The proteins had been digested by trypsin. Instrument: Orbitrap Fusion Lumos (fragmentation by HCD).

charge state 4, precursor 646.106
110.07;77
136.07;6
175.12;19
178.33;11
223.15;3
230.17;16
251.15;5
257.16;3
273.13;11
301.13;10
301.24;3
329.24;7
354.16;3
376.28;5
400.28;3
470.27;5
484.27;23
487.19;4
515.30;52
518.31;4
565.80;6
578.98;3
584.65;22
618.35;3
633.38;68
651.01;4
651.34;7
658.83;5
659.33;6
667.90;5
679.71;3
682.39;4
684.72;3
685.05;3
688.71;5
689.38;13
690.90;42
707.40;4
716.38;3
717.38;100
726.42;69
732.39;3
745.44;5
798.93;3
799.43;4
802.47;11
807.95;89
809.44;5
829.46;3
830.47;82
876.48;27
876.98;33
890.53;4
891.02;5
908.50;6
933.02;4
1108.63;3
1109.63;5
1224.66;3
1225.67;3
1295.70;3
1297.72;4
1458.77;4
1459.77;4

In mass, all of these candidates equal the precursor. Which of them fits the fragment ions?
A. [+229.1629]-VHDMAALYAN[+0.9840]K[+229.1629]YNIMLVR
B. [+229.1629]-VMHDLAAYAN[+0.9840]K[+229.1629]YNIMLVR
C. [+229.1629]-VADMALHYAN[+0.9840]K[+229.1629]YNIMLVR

Candidate C. Matching the b and y ions to the spectrum gives 15 for A, 15 for B and 22 for C.

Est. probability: 0.99
Ion assignments:
| m/z | ion |
|---|---|
| 175.12 | y1 |
| 518.31 | y4 |
| 745.44 | y6 |
| 908.50 | y7 |
| 633.38 | y8^2 |
| 690.90 | y9^2 |
| 726.42 | y10^2 |
| 807.95 | y11^2 |
| 876.48 | y12^2 |
| 584.65 | y12^3 |
| 933.02 | y13^2 |
| 329.24 | b1 |
| 400.28 | b2 |
| 515.30 | b3 |
| 717.38 | b5 |
| 830.47 | b6 |
| 484.27 | b7^2 |
| 565.80 | b8^2 |
| 658.83 | b10^2 |
| 651.01 | b13^3 |
| 688.71 | b14^3 |
| 732.39 | b15^3 |
| 257.16 | y2-NH3 |
| 682.39 | y9-NH3^2 |
| 799.43 | y11-NH3^2 |
| 301.24 | a1 |
| 689.38 | a5 |
| 802.47 | a6 |
| 223.15 | int LH-CO |
| 251.15 | int LH |
| 273.13 | int HY-CO |
| 301.13 | int HY |
| 487.19 | int HYAN[+0.9840] |
| 110.07 | immonium H |
| 136.07 | immonium Y |
| 230.17 | tag ion |
| 651.34 | b13^3 iso1 |
| 659.33 | b10^2 iso1 |
| 876.98 | y12^2 iso1 |